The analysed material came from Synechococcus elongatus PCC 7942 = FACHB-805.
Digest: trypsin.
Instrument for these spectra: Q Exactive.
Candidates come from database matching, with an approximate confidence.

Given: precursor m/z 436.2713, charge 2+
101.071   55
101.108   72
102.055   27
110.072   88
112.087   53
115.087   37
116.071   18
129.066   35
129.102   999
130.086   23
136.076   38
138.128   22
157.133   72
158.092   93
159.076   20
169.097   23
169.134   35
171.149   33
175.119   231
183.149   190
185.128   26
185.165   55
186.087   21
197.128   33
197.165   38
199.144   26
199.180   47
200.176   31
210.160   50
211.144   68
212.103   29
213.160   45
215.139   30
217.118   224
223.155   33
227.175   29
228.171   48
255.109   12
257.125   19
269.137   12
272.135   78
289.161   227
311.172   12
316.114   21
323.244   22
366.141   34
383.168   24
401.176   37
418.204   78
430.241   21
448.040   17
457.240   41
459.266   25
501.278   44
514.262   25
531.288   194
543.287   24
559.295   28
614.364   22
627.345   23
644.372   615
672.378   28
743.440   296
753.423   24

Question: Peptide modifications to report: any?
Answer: No reportable modification.

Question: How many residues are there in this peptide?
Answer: It has 7 residues.

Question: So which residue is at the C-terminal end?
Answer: Residue: arginine (R).

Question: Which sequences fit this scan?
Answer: KVLIENR, 99%

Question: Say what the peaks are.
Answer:
101.108 → a1
102.055 → imm E
112.087 → imm R-NH3
158.092 → y1-NH3
175.119 → y1
185.165 → VL-CO internal
199.180 → LI-CO internal
200.176 → a2
210.160 → b2-H2O
211.144 → b2-NH3
213.160 → VL internal
227.175 → LI internal
228.171 → b2
272.135 → y2-NH3
289.161 → y2
323.244 → b3-H2O
401.176 → y3-NH3
418.204 → y3
514.262 → y4-NH3
531.288 → y4
627.345 → y5-NH3
644.372 → y5
743.440 → y6

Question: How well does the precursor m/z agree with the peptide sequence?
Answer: Since the calculated m/z is 436.2716, the error works out to -0.7 ppm.

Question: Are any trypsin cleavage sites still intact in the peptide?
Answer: Missed after K1; count 1.